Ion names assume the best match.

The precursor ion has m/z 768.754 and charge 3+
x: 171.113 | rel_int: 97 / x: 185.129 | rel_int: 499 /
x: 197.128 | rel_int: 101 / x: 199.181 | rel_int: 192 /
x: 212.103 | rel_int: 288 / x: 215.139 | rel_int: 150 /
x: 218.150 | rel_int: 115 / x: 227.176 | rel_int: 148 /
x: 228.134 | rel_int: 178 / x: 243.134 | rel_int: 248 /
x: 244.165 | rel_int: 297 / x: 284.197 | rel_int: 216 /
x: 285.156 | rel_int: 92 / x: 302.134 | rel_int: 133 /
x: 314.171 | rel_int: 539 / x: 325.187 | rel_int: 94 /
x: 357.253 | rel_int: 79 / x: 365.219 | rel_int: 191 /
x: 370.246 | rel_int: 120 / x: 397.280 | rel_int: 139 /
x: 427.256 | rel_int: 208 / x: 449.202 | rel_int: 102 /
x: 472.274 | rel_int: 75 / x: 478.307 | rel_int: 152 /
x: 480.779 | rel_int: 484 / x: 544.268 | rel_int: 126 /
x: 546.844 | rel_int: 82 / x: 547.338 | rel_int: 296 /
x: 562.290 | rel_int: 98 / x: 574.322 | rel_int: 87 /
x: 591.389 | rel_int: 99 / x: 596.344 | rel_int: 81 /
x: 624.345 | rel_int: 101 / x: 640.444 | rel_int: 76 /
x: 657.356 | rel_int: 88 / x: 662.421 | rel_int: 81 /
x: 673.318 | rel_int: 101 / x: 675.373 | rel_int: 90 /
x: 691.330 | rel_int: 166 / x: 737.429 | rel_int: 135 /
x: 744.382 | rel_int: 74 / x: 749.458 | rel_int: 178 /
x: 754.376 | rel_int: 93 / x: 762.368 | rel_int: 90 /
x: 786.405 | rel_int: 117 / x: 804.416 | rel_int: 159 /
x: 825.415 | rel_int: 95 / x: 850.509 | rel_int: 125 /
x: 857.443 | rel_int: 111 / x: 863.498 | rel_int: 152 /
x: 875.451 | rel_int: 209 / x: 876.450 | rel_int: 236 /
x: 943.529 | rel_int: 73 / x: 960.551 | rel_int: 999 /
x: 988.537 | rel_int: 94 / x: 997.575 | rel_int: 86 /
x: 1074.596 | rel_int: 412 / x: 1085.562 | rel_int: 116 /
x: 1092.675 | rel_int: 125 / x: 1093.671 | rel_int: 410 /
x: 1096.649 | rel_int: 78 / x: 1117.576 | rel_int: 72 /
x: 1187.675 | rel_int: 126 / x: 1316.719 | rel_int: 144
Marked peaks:
218.150	y2
365.219	y3
478.307	y4
591.389	y5
662.421	y6
749.458	y7
863.498	y8
960.551	y9
480.779	y9 2+
1074.596	y10
1187.675	y11
1316.719	y12
185.129	b2
314.171	b3
427.256	b4
574.322	b5
675.373	b6
804.416	b7
875.451	b8
988.537	b9
1117.576	b10
943.529	y9-NH3
657.356	b6-H2O
786.405	b7-H2O
857.443	b8-H2O
199.181	int(LL-CO)
212.103	int(NP)
215.139	int(IE-CO)
227.176	int(LL)
228.134	int(IN)
243.134	int(IE)
302.134	int(TEA)
325.187	int(INP)
449.202	int(FTEA)
596.344	int(PNSALL)
ID: AIELFTEAIEINPNSALLFAK [99%]
Mods: none; Chemical formula: C107H170N24O32; Monoisotopic mass: 2303.2413 Da; Intensity explained: 64%; Protein: STI1 domain-containing protein (PSYICH_LOCUS5181, A0A9P0CQ41); Protein positions: 425-445; Organism: Psylliodes chrysocephalus; Neutral mass: 2303.240 Da; Order not shown by the fragments: A1-I2, A20-K21

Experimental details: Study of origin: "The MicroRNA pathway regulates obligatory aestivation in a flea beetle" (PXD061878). Sample origin: Psylliodes chrysocephalus. Sample conditions: material: whole body, adult females (pool of 4). Proteins were proteolysed with trypsin. Recorded with HCD fragmentation (instrument: Q Exactive).